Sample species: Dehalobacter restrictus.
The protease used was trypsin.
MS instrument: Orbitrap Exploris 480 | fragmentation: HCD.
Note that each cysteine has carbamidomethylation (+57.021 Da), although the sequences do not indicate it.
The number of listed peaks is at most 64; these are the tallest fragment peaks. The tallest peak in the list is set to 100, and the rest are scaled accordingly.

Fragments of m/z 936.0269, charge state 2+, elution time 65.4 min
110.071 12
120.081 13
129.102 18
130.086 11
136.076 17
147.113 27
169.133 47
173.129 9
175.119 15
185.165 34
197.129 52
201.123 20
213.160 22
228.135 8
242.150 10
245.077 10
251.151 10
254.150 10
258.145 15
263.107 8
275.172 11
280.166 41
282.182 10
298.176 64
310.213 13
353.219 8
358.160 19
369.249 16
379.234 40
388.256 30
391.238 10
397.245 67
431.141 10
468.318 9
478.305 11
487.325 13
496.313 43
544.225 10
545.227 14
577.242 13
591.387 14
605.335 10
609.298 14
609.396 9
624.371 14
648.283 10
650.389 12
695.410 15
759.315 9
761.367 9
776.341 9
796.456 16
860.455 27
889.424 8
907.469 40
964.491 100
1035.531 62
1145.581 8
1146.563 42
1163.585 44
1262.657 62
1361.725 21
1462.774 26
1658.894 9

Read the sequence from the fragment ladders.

Precursor m/z 936.0269 at 2+ works out to 1870.039 Da neutral mass.

With water plus a proton (19.018) as the starting point, the y ladder from the C-terminus reads:
y1 147.113: +128.095 = K
y2 275.172: +128.059 = Q
y3 388.256: +113.084 = L/I
y4 487.325: +99.069 = V
y5 650.389: +163.064 = Y
y7 907.469: +257.080 = possibly C(+57.02) + P (order not shown)
y8 964.491: +57.022 = G
y9 1035.531: +71.040 = A
y10 1163.585: +128.054 = Q
y11 1262.657: +99.072 = V
y12 1361.725: +99.068 = V
y13 1462.774: +101.049 = T
y15 1658.894: +196.120 = possibly P + V (order not shown)
Whole peptide (MH+) minus the last y ion: 212.15 = possibly L/I + V (order not shown)

With a proton (1.007) as the starting point, the b ladder from the N-terminus reads:
b2 213.160: +212.153 = possibly L/I + V (order not shown)
b3 310.213: +97.053 = P
b(n) 609.396: +299.183 = possibly L/I + W (order not shown)

Between the cleavages of b 310.213 and y 1462.774, by the precursor mass: 99.07 = V

Reading, N- to C-terminus: <212.153>PVTVVQAG<257.080>YVLQK (unresolved stretches are given as masses). L = Leu or Ile.

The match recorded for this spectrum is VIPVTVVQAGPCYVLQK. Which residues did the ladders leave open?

212.153: VI, 212.152 by calculation
257.080: PC[Carbamidomethyl], 257.083 by calculation
The peptide's calculated mass is 1870.039 Da.

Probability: 99%
Annotated peaks: 964.491 y8+; 397.245 internal PVTV; 298.176 internal PVT; 1035.531 y9+; 1262.657 y11+; 197.129 internal PV; 169.133 internal PV-CO; 1163.585 y10+; 496.313 internal PVTVV; 1146.563 y10-NH3+; 280.166 internal PVT-H2O; 907.469 y7+; 185.165 a2+; 388.256 y3+; 147.113 y1+; 1462.774 y13+; 213.160 b2+; 1361.725 y12+; 201.123 internal VT; 129.102 y1-H2O+; 136.076 imm(Y); 258.145 y2-NH3+; 591.387 b6-H2O+; 624.371 internal PVTVVQ; 310.213 b3+; 487.325 y4+; 650.389 y5+; 275.172 y2+; 130.086 y1-NH3+; 242.150 internal LQ; 173.129 internal VT-CO; 761.367 internal PCYVLQ; 609.396 b6+; 1658.894 y15+; 228.135 internal VQ